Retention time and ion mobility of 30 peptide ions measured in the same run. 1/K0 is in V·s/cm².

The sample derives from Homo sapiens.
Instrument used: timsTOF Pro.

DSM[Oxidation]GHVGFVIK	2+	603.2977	38.4	0.915
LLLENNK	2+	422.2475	33.5	0.778
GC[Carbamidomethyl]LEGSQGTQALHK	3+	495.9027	23.4	0.804
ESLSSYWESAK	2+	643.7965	51.6	0.947
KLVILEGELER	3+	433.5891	52.0	0.768
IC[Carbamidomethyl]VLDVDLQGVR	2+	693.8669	73.1	0.972
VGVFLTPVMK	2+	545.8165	65.2	0.864
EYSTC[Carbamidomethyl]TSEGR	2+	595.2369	15.0	0.891
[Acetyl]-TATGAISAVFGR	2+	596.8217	37.3	0.955
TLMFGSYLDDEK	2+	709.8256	67.4	1.009
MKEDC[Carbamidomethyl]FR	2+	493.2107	16.0	0.824
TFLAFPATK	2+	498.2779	59.3	0.822
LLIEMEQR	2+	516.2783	48.0	0.863
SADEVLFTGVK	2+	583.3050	53.3	0.895
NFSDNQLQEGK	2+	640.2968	29.2	0.927
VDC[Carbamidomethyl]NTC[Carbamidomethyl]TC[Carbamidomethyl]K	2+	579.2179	3.8	0.879
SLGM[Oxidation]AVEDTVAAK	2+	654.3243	44.4	0.941
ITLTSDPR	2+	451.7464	30.4	0.809
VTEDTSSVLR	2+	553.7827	31.4	0.854
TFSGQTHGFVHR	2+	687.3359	22.3	1.002
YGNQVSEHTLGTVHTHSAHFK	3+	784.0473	28.3	0.964
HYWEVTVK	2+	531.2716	36.3	0.867
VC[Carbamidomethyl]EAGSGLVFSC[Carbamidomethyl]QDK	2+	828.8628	46.1	1.040
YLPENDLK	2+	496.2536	33.8	0.860
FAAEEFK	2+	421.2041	33.8	0.793
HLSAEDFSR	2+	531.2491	27.0	0.861
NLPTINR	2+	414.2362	31.4	0.762
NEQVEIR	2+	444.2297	21.2	0.811
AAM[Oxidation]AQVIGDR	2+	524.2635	22.7	0.836
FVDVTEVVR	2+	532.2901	56.1	0.858